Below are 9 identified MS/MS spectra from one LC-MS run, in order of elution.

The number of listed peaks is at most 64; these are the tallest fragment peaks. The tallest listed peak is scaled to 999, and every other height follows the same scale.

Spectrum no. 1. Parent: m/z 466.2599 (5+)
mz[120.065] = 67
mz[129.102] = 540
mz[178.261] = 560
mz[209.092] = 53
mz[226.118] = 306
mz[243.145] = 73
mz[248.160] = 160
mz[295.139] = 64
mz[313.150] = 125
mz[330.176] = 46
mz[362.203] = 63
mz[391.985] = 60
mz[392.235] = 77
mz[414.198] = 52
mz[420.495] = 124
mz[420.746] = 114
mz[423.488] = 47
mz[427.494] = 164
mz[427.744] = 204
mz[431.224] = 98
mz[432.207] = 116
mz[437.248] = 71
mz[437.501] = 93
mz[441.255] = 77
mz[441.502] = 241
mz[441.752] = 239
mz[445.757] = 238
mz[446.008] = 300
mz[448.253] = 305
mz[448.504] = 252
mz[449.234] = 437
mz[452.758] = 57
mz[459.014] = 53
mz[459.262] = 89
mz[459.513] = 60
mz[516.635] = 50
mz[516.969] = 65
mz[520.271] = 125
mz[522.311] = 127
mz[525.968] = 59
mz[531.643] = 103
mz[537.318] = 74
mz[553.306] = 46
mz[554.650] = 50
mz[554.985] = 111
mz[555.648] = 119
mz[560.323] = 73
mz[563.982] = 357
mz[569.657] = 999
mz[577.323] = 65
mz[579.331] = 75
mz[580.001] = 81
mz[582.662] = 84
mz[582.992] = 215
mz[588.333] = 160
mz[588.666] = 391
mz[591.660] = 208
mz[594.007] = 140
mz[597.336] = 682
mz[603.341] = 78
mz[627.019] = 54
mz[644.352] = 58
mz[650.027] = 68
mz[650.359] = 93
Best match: VQRLTYRRRLSYNTASNKT
ID confidence: firm
Next best: none in contention
Theoretical neutral mass: 2326.2618 Da | Intensity explained: 25% | Residues the ladder does not order: V1-R7, R9-Y12
Interpreted peaks: 120.065 is y1; 248.160 is y2; 330.176 is SNK internal; 362.203 is y3; 431.224 is y4-H2O; 432.207 is y4-NH3; 449.234 is y4; 459.262 is b7++; 520.271 is y5; 531.643 is b12+++; 537.318 is b8++; 569.657 is b13+++; 577.323 is TYRR internal; 603.341 is b14+++; 627.019 is b15+++

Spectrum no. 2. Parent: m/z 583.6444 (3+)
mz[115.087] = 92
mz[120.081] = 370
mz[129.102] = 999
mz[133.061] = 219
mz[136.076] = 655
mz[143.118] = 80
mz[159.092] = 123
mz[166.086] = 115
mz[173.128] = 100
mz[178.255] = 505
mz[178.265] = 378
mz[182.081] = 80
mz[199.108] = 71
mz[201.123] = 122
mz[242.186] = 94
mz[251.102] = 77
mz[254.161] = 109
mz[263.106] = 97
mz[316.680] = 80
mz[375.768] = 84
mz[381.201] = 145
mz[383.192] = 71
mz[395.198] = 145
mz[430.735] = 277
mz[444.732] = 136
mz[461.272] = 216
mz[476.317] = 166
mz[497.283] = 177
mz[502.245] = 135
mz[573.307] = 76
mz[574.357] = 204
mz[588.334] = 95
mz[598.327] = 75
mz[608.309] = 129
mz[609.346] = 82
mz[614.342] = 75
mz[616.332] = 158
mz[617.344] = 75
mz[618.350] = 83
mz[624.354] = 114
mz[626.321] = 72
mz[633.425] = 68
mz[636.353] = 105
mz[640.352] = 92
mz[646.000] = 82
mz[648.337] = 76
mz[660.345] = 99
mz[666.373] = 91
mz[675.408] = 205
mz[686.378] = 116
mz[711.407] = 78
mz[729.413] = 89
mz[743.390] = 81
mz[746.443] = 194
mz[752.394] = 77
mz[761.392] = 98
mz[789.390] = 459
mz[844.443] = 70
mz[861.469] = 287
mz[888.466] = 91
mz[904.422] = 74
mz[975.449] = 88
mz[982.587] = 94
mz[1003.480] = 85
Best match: RPKDYEVDATLKSLN
ID confidence: firm
Next best: none in contention
Theoretical neutral mass: 1747.9105 Da | Intensity explained: 38% | Residues the ladder does not order: R1-P2, K3-D4, K12-S13
Interpreted peaks: 133.061 is y1; 136.076 is imm. Y; 254.161 is b2; 395.198 is b6++; 444.732 is b7++; 461.272 is y4; 497.283 is b4; 502.245 is b8++; 574.357 is y5; 660.345 is b5; 675.408 is y6; 729.413 is y7-NH3; 743.390 is b13-H2O++; 746.443 is y7; 752.394 is b13++; 761.392 is a6; 789.390 is b6; 844.443 is y8-NH3; 861.469 is y8; 1003.480 is b8

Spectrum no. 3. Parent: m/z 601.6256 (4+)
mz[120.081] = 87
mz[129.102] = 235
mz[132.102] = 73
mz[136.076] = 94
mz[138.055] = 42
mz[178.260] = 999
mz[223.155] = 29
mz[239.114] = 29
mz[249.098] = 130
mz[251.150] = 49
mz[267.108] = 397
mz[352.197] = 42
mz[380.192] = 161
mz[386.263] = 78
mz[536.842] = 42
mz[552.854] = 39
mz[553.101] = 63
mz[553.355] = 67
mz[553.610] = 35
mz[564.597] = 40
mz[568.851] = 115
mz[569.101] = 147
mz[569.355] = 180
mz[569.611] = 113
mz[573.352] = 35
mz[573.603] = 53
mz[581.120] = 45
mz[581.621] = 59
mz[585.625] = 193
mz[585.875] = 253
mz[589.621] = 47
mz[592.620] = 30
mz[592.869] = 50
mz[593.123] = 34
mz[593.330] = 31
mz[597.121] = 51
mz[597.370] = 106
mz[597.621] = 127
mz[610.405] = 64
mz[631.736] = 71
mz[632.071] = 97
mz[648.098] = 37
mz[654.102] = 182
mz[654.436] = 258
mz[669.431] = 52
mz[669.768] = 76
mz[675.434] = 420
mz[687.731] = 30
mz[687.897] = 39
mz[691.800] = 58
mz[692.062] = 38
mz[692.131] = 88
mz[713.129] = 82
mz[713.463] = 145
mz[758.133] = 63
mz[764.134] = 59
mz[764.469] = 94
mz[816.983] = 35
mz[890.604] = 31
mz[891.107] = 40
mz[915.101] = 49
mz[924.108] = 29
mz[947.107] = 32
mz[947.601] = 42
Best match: [Acetyl]-SHLPM[Oxidation]KLLRKKIEKRNLKL
ID confidence: good
Next best: none in contention
Theoretical neutral mass: 2402.4672 Da | Intensity explained: 37% | Residues the ladder does not order: S1-H2, P4-M5, K6-E13, K14-K18
Interpreted peaks: 132.102 is y1; 239.114 is a2; 249.098 is b2-H2O; 267.108 is b2; 352.197 is a3; 380.192 is b3; 386.263 is y6++; 585.625 is p-CH4SO++++; 585.875 is p-CH4SO++++ isotope; 597.121 is p-H2O++++; 597.370 is p-NH3++++; 597.621 is p-NH3++++ isotope; 675.434 is y16+++; 713.129 is y17+++; 713.463 is y17+++ isotope; 758.133 is b18+++; 816.983 is b13++; 890.604 is y14++; 891.107 is y14++ isotope

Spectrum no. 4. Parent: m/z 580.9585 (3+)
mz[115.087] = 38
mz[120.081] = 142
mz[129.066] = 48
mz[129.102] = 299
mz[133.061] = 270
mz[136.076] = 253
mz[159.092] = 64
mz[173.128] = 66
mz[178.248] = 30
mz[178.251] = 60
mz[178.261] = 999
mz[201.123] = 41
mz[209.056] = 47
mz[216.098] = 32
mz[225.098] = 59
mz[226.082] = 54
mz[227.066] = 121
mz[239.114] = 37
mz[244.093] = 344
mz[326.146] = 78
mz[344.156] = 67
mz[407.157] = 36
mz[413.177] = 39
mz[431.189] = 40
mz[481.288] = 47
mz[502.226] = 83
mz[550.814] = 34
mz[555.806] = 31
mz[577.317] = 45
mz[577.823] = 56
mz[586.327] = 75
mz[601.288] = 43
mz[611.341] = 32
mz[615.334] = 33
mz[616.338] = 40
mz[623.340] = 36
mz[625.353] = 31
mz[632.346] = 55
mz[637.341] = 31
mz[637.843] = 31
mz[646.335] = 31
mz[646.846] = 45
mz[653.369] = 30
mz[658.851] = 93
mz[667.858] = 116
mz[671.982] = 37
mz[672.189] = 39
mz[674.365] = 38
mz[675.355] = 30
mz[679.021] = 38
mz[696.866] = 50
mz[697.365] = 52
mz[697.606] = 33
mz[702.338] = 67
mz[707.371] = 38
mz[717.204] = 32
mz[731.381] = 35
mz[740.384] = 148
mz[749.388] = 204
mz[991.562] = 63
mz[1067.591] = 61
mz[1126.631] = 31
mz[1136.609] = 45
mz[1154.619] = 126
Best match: DQYYLRVTTVASHTS
ID confidence: firm
Next best: none in contention
Theoretical neutral mass: 1739.8479 Da | Intensity explained: 39% | Residues the ladder does not order: D1-Q2, L5-T8, H13-S15
Interpreted peaks: 136.076 is imm. Y; 216.098 is y4++; 226.082 is b2-H2O; 227.066 is b2-NH3; 244.093 is b2; 326.146 is y3-H2O; 344.156 is y3; 407.157 is b3; 413.177 is y4-H2O; 431.189 is y4; 502.226 is y5; 577.317 is y11-H2O++; 577.823 is y11-H2O++ isotope; 586.327 is y11++; 601.288 is y6; 658.851 is y12-H2O++; 667.858 is y12++; 702.338 is y7; 740.384 is y13-H2O++; 749.388 is y13++; 1154.619 is y11-NH3

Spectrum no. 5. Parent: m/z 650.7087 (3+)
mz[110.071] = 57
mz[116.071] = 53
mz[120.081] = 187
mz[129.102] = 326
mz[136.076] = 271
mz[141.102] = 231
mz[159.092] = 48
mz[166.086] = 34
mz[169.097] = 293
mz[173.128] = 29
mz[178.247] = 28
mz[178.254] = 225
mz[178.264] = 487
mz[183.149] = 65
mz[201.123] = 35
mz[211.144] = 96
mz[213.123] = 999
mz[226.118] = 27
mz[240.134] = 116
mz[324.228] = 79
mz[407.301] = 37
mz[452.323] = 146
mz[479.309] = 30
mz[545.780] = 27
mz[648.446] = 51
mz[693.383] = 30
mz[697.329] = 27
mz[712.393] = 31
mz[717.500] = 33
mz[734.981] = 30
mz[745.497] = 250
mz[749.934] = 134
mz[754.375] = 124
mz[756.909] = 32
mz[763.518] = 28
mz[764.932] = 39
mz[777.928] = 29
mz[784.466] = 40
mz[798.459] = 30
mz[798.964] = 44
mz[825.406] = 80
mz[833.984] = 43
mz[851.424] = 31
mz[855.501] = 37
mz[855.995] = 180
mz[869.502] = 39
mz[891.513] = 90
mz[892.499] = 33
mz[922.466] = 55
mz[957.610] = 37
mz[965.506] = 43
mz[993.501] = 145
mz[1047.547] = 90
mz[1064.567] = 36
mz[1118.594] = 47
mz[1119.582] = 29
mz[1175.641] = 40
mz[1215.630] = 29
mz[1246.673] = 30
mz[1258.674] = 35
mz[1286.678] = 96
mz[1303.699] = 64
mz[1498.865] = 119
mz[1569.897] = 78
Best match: APAPEERIEPPVKPLLPP
ID confidence: good
Next best: none in contention
Theoretical neutral mass: 1949.0986 Da | Intensity explained: 45% | Residues the ladder does not order: A1-P2, P4-E9, P11-V12, K13-L16
Interpreted peaks: 116.071 is y1; 141.102 is a2; 169.097 is b2; 213.123 is y2; 240.134 is b3; 324.228 is PLL internal; 452.323 is KPLL internal; 479.309 is y9++; 545.780 is b10++; 648.446 is PVKPLL internal; 754.375 is PEERIE internal; 798.459 is y14-H2O++; 798.964 is y14-H2O++ isotope; 855.995 is y15++; 869.502 is b16++; 891.513 is y16++; 957.610 is y9; 965.506 is a9; 993.501 is b9; 1258.674 is a12; 1286.678 is b12

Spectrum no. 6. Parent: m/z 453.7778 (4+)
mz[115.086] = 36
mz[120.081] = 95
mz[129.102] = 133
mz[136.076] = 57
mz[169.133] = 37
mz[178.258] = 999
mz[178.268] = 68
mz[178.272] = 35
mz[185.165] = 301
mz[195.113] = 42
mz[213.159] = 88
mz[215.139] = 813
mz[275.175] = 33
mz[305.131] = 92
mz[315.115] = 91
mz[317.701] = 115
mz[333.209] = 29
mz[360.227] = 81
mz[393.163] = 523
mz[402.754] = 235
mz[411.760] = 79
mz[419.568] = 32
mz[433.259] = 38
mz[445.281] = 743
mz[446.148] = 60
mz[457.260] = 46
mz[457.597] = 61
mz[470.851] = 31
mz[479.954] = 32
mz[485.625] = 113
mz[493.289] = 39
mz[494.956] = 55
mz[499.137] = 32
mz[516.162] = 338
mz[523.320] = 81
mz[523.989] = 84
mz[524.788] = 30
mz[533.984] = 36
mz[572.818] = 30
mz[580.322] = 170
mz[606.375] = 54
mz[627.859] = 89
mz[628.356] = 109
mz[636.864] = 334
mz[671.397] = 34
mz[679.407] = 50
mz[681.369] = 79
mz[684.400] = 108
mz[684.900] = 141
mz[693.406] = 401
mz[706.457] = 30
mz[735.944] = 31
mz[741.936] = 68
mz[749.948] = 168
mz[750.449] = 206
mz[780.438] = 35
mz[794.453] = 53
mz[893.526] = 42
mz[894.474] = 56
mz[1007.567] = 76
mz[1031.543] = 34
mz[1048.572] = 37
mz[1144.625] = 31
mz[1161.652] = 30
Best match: VLYRIFTVNHKLLPV
ID confidence: good
Next best: none in contention
Theoretical neutral mass: 1811.0822 Da | Intensity explained: 18% | Residues the ladder does not order: V1-L2, Y3-T7, V8-N9, H10-L13, P14-V15
Interpreted peaks: 120.081 is imm. F; 136.076 is imm. Y; 185.165 is a2; 213.159 is b2; 215.139 is y2; 533.984 is y13+++; 706.457 is y6; 893.526 is b7

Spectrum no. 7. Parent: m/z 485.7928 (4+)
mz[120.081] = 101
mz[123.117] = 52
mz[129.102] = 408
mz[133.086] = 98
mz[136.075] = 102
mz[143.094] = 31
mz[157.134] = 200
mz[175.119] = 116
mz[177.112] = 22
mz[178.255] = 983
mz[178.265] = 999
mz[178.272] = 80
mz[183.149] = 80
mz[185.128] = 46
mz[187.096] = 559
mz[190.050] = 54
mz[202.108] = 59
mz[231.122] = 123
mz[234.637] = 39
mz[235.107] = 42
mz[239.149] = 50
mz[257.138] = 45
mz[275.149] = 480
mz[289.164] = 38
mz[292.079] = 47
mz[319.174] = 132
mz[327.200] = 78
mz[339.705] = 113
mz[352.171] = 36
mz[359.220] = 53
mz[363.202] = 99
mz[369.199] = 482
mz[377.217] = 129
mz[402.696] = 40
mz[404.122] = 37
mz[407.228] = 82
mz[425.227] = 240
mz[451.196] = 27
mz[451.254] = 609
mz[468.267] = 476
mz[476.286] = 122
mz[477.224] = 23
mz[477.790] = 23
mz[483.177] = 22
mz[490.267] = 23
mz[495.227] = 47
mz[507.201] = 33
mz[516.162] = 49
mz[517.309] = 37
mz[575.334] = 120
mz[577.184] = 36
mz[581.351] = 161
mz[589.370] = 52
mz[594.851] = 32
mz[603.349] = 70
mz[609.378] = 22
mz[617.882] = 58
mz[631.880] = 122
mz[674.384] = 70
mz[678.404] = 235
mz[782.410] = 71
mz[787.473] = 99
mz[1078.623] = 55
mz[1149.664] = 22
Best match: AIKDFVLKYALPLVGHR
ID confidence: firm
Next best: none in contention
Theoretical neutral mass: 1939.1407 Da | Intensity explained: 31% | Residues the ladder does not order: A1-I2, K3-V6, K8-Y9, G15-H16
Interpreted peaks: 120.081 is imm. F; 136.075 is imm. Y; 157.134 is a2; 175.119 is y1; 185.128 is b2; 234.637 is y4++; 339.705 is y6++; 352.171 is y3-NH3; 363.202 is KYA internal; 369.199 is y3; 468.267 is y4; 476.286 is LKYA internal; 490.267 is KDFV internal; 575.334 is b10++; 581.351 is y5; 631.880 is b11++; 674.384 is b6; 678.404 is y6; 787.473 is b7; 1078.623 is b9; 1149.664 is b10

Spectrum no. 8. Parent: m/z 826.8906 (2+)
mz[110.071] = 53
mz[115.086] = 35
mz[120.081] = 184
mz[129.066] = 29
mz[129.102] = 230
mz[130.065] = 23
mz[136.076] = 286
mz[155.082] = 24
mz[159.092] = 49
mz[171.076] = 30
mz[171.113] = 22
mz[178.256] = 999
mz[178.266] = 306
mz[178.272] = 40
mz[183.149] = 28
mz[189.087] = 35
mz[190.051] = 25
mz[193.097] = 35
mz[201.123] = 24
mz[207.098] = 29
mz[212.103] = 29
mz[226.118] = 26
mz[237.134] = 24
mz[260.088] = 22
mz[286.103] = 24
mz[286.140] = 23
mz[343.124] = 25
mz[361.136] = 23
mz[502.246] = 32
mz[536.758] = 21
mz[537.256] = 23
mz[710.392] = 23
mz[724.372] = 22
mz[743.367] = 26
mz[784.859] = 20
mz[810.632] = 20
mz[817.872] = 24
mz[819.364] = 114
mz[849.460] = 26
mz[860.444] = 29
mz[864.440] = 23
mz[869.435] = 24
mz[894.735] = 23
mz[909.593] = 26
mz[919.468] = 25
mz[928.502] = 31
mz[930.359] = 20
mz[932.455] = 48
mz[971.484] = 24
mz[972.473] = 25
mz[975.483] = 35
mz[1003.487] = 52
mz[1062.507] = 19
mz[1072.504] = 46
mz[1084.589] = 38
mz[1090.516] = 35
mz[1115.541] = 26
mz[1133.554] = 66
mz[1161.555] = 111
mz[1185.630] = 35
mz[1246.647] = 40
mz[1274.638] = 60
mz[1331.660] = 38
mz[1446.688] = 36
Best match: DRPSFSEIASALGDST
ID confidence: firm
Next best: none in contention
Theoretical neutral mass: 1651.7689 Da | Intensity explained: 26% | Residues the ladder does not order: D1-E7, S15-T16
Interpreted peaks: 120.081 is imm. F; 189.087 is y2-H2O; 207.098 is y2; 260.088 is GDS internal; 286.140 is LGD internal; 361.136 is y4-H2O; 502.246 is b9++; 536.758 is b10-H2O++; 537.256 is b10-H2O++ isotope; 819.364 is b7; 932.455 is b8; 1003.487 is b9; 1072.504 is b10-H2O; 1090.516 is b10; 1133.554 is a11; 1161.555 is b11; 1246.647 is a12; 1274.638 is b12; 1331.660 is b13; 1446.688 is b14

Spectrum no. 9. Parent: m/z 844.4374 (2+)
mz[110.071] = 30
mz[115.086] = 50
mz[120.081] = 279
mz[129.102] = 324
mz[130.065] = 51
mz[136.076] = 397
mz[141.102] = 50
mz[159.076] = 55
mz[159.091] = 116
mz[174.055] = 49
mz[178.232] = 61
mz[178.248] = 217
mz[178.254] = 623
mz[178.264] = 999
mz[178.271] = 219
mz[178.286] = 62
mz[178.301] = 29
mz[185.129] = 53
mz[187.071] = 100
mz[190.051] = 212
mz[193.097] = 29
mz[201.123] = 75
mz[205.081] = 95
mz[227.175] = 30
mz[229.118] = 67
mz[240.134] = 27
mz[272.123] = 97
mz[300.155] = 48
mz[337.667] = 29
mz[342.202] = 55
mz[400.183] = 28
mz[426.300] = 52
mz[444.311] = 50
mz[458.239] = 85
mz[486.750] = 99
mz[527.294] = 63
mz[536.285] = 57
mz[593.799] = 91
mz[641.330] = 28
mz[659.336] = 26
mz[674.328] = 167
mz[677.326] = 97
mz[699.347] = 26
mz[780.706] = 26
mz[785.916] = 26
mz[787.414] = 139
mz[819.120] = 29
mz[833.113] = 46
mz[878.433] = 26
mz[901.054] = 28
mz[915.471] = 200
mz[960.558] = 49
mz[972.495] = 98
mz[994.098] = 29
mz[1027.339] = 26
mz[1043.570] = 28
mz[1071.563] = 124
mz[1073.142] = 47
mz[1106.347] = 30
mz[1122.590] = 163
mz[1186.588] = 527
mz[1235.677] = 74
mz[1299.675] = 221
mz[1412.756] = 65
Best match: DARALM[Oxidation]LQGVDLLADA
ID confidence: firm
Next best: none in contention
Theoretical neutral mass: 1686.8611 Da | Intensity explained: 37% | Residues the ladder does not order: D1-A2, R3-L5, D15-A16
Interpreted peaks: 159.076 is a2; 187.071 is b2; 205.081 is y2; 272.123 is GVD internal; 300.155 is LAD internal; 342.202 is DLL internal; 400.183 is QGVD internal; 458.239 is b8++; 486.750 is b9++; 527.294 is b5; 536.285 is b10++; 593.799 is b11++; 641.330 is b12-H2O++; 674.328 is b6; 787.414 is b7; 915.471 is b8; 972.495 is b9; 1043.570 is a10; 1071.563 is b10; 1122.590 is b11-CH4SO; 1186.588 is b11; 1235.677 is b12-CH4SO; 1299.675 is b12; 1412.756 is b13

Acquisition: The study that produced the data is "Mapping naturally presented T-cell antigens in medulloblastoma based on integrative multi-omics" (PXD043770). Organism(s): Homo sapiens. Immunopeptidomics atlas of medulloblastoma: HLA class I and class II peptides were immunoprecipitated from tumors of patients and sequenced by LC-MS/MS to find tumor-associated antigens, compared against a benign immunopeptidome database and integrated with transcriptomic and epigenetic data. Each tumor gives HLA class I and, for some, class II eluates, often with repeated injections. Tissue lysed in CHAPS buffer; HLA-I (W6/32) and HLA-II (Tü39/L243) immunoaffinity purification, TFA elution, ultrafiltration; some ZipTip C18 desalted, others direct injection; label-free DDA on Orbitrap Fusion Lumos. Recorded for this sample: material: brain tumor tissue; clinical group: medulloblastoma; extract: HLA class II immunoprecipitation (Tü39 and L243). These are peptides measured without any protease digest. The peptide ions were fragmented by HCD; the mass spectrometer was Orbitrap Fusion Lumos.